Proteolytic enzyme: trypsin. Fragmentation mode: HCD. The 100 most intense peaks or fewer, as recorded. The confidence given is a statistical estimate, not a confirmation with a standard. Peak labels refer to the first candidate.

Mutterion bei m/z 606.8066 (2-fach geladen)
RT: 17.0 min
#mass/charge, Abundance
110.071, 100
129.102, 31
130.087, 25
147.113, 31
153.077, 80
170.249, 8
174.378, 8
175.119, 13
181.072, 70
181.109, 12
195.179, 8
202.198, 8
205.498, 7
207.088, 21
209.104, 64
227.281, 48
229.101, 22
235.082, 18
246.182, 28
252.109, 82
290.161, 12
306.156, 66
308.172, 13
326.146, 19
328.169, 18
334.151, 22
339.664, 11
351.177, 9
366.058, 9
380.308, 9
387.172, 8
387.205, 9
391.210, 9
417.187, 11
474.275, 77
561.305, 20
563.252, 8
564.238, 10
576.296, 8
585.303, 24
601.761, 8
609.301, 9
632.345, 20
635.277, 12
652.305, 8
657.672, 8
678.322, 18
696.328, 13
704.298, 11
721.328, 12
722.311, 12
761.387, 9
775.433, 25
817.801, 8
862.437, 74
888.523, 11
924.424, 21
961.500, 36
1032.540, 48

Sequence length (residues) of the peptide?
11 residues.

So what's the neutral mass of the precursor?
By the relation M = (m/z − 1.00728) × 2, M is 1211.599 Da.

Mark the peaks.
[(147.113, "y1 +K"), (246.182, "y2 +V"), (474.275, "y4 +PM"), (561.305, "y5 +S"), (632.345, "y6 +A"), (761.387, "y7 +E"), (862.437, "y8 +T"), (961.500, "y9 +V"), (1032.540, "y10 +A"), (181.072, "b1 +[Carbamyl]-H"), (252.109, "b2 +A"), (351.177, "b3 +V"), (652.305, "b6 +TEA"), (129.102, "y1-H2O"), (130.087, "y1-NH3"), (563.252, "b5-H2O"), (721.328, "b7-H2O"), (153.077, "a1"), (229.101, "int. PM"), (328.169, "int. PMV"), (387.172, "int. ASPM"), (110.071, "H immonium")]

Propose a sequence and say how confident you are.
[Carbamyl]-HAVTEASPMVK (0.85)

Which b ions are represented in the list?
b1, b2, b3 and b6.